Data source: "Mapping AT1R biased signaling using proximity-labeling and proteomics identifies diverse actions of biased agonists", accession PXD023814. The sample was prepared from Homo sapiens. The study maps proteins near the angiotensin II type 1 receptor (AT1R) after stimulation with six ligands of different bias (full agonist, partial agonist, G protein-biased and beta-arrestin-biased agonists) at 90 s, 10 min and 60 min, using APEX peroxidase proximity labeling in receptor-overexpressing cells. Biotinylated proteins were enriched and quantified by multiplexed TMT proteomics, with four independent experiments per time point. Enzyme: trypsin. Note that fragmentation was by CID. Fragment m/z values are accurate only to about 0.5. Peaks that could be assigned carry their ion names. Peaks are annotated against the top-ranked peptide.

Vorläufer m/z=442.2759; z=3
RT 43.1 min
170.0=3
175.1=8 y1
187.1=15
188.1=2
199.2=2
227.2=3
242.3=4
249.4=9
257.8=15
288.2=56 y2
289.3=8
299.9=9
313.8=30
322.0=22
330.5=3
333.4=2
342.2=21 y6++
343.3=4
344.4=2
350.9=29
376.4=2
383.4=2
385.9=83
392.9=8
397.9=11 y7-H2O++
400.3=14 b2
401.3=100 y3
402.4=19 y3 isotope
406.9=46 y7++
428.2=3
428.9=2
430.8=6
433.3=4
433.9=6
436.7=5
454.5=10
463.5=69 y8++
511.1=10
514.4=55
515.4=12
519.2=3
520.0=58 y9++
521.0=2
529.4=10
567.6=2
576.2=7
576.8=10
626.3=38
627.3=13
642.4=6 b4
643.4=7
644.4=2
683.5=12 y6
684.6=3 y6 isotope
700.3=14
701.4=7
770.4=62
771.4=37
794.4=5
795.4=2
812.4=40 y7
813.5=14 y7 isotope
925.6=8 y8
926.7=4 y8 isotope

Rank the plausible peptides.
1. [TMT6plex]-GLIENPALLR: 98%